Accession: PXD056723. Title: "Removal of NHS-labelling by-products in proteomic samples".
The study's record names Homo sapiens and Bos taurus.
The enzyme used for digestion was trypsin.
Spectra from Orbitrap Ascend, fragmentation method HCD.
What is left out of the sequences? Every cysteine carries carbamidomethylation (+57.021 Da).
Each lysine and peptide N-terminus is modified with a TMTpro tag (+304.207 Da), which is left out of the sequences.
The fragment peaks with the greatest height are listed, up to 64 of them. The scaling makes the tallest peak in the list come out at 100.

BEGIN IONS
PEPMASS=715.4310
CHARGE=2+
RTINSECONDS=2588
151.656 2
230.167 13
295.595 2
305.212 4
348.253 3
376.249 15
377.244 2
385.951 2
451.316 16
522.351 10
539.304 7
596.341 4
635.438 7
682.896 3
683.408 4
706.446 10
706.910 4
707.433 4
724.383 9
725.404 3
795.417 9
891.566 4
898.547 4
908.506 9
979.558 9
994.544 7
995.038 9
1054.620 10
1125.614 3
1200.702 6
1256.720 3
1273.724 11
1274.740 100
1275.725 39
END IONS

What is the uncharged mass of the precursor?
1428.847 Da, where the mass equals 2 times (m/z − 1.00728).

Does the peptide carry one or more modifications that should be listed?
None.

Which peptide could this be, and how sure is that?
  AYGQALAK, probability 99%

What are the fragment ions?
mz,ion
305.212,tag ion
348.253,a1
376.249,b1
451.316,y1
522.351,y2
539.304,b2
596.341,b3
635.438,y3
706.910,precursor-NH3²⁺
724.383,b4
795.417,b5
891.566,y6
908.506,b6
979.558,b7
1054.620,y7

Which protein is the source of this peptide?
Transketolase (TKT, P29401, Homo sapiens), residues 320 to 327; it is shared, with other genes numbering 1.

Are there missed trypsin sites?
There are none.

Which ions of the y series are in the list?
y1, y2, y3, y6 and y7.